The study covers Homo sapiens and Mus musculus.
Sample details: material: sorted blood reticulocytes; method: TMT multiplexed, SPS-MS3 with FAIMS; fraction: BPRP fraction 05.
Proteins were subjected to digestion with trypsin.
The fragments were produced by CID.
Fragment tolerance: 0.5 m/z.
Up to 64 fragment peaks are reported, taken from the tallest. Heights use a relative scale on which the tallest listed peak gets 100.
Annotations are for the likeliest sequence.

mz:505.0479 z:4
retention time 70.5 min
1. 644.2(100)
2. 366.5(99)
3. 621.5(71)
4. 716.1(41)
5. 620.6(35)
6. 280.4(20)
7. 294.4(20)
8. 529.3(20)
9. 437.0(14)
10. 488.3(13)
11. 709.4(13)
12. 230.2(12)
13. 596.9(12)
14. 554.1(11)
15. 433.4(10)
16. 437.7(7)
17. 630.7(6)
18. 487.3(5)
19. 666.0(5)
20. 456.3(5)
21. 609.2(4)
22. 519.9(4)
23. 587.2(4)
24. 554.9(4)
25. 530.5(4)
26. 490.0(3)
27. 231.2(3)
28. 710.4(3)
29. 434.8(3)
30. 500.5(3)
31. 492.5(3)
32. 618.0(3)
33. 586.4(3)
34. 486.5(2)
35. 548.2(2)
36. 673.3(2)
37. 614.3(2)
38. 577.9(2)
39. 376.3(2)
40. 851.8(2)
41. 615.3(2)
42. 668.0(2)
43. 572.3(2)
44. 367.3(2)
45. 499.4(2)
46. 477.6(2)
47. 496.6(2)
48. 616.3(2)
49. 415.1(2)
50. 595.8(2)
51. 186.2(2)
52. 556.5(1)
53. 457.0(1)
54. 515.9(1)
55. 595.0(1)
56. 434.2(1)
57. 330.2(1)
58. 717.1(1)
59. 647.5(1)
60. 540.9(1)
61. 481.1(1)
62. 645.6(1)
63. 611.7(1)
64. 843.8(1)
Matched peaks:
b7(2+)	644.2
y4(2+)	366.5
y10(2+)	716.1
b1(2+)	294.4
y7(2+)	554.1
y2	433.4
b4(2+)	456.3
b1	587.2
y8(2+)	618.0
b6(2+)	586.4
y1	376.3
y2+i	434.2
Candidate peptides:
1. [TMT6plex]-K[TMT6plex]PVQFLDFEGK[TMT6plex] with a sodium ion in place of a proton (+21.982 Da); the site is not settled - 90%
Source protein: Sodium-coupled neutral amino acid transporter 5 (Slc38a5, Q3U1J0); Protein's organism: Mus musculus; Measured neutral mass: 2016.162 Da